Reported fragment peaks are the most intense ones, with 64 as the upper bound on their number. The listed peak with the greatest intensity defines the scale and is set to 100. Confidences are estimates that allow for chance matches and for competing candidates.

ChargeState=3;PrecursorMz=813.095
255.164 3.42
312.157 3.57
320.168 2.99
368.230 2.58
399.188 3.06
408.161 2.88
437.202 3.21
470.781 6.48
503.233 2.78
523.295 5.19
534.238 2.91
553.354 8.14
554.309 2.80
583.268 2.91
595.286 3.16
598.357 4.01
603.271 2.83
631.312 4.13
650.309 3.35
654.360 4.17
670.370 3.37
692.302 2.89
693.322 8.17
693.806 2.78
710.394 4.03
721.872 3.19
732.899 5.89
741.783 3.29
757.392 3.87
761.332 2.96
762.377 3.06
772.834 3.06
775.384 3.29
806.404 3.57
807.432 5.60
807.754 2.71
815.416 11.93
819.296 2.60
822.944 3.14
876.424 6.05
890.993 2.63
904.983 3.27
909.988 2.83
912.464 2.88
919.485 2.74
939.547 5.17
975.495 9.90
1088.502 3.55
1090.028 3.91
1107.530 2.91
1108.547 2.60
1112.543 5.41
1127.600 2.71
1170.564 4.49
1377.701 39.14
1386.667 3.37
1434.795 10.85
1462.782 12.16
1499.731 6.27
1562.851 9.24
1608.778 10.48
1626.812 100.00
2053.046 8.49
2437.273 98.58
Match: no peptide assigned
Neutral mass: 2436.263 Da

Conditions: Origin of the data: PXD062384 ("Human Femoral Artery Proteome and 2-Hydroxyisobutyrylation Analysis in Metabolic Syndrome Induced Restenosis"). The sample under study is from Homo sapiens. The proteins were cleaved with trypsin. Spectra were acquired on timsTOF Pro. The peak lists were processed by MaxQuant, which moves fragments of known charge to their 1+ m/z.